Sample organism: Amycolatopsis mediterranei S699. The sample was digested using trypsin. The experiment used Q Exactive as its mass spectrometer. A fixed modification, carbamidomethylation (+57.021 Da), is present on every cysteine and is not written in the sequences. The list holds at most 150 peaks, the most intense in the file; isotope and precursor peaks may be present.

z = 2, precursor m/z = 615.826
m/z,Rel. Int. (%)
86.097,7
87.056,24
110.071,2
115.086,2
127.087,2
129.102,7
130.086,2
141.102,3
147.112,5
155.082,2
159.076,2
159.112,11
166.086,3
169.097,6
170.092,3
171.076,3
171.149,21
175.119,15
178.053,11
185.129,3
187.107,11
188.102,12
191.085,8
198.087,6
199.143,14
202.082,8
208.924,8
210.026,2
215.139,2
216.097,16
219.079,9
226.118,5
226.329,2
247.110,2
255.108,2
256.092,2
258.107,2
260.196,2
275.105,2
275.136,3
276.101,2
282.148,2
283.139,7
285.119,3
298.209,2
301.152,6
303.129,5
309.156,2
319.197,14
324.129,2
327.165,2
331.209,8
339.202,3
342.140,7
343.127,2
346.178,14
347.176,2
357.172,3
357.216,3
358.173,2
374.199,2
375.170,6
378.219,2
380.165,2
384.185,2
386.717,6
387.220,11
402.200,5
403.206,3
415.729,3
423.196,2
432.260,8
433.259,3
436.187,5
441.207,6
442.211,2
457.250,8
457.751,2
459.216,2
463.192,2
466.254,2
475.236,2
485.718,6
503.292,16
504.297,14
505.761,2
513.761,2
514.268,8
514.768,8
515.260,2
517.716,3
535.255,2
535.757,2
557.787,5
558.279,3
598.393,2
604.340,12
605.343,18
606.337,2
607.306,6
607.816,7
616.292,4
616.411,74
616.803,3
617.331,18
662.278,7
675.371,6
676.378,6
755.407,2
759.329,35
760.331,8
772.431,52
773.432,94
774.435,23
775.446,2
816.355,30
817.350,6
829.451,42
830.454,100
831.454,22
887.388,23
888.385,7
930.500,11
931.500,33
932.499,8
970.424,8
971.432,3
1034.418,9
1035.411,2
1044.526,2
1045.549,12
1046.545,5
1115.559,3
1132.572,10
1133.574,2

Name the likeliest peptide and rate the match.
VSNTGPATATGVR
P(correct): 99%

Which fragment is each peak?
  87.056 immonium N
  159.112 a2
  169.097 b2-H2O
  175.119 y1
  187.107 b2
  226.118 internal-GPA
  283.139 b3-H2O
  285.119 internal-SNT-H2O
  301.152 b3
  303.129 internal-SNT
  327.165 internal-TGPA
  331.209 y3
  384.185 b4-H2O
  386.717 y8^2
  402.200 b4
  403.206 b4 13C
  432.260 y4
  433.259 y4 13C
  441.207 b5-H2O
  442.211 b5-H2O 13C
  459.216 b5
  503.292 y5
  514.268 y11-NH3^2
  514.768 y11-NH3^2 13C
  604.340 y6
  607.306 precursor-NH3^2
  675.371 y7
  755.407 y8-NH3
  772.431 y8
  829.451 y9
  930.500 y10

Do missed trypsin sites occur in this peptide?
Zero missed sites.

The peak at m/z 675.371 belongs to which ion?
The ion at m/z 675.371 is y7, corresponding to the last 7 residues (ATATGVR), charge 1+.

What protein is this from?
DUF11 domain-containing protein (RAM_01640, A0A9R0NQK6), residues 173 to 185.